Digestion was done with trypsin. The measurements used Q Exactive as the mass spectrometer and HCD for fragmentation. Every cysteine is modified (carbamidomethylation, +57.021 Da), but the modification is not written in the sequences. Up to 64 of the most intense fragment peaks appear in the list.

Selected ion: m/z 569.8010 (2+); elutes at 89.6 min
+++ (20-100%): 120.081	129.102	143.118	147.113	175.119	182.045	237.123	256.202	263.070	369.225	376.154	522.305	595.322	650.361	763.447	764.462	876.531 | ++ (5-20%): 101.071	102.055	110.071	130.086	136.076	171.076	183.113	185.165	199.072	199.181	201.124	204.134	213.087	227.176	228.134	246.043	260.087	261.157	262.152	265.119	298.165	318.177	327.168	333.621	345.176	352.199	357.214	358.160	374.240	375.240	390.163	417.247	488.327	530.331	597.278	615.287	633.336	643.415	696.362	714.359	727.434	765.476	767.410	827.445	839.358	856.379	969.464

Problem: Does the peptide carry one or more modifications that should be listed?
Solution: Yes: oxidation on M2.

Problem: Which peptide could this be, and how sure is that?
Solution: DM(ox)ILQFISR
Match probability: 0.99

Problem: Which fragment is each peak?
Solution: y1 +R at 175.119; y2 +S at 262.152; y3 +I at 375.240; y4 +F at 522.305; y5 +Q at 650.361; y6 +L at 763.447; y7 +I at 876.531; b2 +DM(ox) at 263.070; b3 +I at 376.154; y5-NH3 at 633.336; b2-CH4SO at 199.072; imm Q at 101.071; imm F at 120.081

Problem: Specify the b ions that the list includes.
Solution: b2 and b3.

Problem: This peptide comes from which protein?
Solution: Dynamin-2 (DNM2, P50570, Homo sapiens), residues 158 to 166 (other genes whose proteins hold it: 1).

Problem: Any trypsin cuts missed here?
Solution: No missed sites.

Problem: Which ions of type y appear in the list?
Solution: y1, y2, y3, y4, y5, y6 and y7.